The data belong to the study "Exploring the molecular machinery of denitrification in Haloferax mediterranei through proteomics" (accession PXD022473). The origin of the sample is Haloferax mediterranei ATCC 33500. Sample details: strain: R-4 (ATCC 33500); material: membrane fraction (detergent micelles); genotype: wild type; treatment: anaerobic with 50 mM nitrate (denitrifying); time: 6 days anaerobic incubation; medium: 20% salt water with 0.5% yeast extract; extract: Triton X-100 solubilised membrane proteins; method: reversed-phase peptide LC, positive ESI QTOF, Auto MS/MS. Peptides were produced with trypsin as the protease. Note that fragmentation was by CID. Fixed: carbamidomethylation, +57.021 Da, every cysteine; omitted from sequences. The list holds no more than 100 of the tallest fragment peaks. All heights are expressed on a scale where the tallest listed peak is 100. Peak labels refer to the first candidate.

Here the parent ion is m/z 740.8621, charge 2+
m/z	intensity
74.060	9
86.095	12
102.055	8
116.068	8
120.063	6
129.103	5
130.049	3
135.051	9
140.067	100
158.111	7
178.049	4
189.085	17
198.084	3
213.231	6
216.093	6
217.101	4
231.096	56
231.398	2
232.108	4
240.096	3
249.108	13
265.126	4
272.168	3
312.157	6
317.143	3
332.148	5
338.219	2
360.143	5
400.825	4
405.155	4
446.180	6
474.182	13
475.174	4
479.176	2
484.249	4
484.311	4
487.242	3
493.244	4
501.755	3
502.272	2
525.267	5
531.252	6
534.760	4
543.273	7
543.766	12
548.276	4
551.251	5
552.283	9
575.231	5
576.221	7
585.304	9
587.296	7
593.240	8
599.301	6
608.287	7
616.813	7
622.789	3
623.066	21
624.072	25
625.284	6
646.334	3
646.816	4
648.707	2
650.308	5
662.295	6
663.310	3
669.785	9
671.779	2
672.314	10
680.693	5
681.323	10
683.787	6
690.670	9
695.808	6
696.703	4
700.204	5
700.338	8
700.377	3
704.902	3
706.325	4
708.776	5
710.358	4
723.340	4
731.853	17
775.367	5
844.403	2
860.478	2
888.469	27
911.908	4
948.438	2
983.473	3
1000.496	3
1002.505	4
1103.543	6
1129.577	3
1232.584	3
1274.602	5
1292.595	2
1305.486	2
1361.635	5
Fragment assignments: y_2-H2O at 231.096, b_8 at 888.469, b_2 at 189.085, prec-H2O++ at 731.853, y_2 at 249.108, int NTEE at 474.182, L/I immonium at 86.095, b_10-NH3++ at 543.766, b_12-H2O++ at 672.314, b_12++ at 681.323, b_10++ at 552.283, a_1 at 74.060, y_1-H2O at 102.055, y_5 at 593.240, b_11-NH3++ at 608.287, b_10-H2O++ at 543.273, y_5-NH3 at 576.221, b_11++ at 616.813, y_10-H2O++ at 587.296, b_6 at 662.295, y_1 at 120.063, b_10 at 1103.543, y_3-H2O at 360.143, y_5-H2O at 575.231, b_12 at 1361.635, b_7 at 775.367, y_11-H2O at 1274.602, b_9-NH3++ at 493.244, y_11++ at 646.816, b_9 at 1002.505, b_4 at 405.155, int KELI at 484.311, y_6 at 706.325, b_11 at 1232.584, b_9++ at 501.755, y_8 at 948.438, y_11 at 1292.595
Peptide candidates:
1) TSTDKELINTEET, highly likely
Modified residues: none
Monoisotopic mass: 1479.6940 Da
Precursor error: +10.5 ppm
Backbone bonds with an ion: 10 of 12
Protein match: Uncharacterized protein (E6P09_13510, A0A4P8P631)
Protein positions: 134-146
Precursor neutral mass: 1479.710 Da